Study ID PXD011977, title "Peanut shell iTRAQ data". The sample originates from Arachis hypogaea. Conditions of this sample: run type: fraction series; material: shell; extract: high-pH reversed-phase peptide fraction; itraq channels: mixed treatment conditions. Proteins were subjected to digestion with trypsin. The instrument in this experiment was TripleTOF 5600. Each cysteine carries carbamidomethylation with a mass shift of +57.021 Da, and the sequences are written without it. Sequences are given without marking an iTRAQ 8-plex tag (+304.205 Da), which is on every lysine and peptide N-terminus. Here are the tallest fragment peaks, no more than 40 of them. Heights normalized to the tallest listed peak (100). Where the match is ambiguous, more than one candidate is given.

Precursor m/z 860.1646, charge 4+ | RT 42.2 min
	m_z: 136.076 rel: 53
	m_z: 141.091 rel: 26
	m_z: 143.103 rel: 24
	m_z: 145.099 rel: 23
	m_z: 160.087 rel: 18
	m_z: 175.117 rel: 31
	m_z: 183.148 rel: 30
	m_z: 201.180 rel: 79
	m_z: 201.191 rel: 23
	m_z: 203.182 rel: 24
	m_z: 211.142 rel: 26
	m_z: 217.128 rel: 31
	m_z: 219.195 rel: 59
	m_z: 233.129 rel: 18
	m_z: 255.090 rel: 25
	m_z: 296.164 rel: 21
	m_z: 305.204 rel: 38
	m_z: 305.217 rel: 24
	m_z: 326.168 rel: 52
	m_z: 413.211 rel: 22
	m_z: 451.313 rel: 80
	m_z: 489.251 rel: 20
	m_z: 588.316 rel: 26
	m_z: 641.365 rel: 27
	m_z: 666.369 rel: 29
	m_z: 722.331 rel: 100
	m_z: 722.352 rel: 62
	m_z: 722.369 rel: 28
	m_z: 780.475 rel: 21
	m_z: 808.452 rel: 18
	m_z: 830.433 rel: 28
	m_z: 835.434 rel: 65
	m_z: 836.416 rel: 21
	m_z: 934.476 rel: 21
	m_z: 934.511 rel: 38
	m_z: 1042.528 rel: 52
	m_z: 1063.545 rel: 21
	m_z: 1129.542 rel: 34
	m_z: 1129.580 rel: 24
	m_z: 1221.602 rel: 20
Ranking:
1) MGNDLVEASPLDSSATPFGDSPDLEVAENR	probable
Formula: C138[13C]7H229N38[15N]O55S
Backbone bonds with an ion: 11 of 29
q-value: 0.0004
From protein: RCC1-like domain-containing protein (Ahy_B05g079331, A0A444Z9K4)
Protein positions: 209-238
Protein's organism: Arachis hypogaea
Precursor neutral mass: 3436.629 Da
Peak assignments: y1 at 175.117, y4 at 489.251, y5 at 588.316, y7 at 830.433, y9 at 1042.528, y10 at 1129.542, b4 at 722.352, b5 at 835.434, b6 at 934.511, b7 at 1063.545, b9 at 1221.602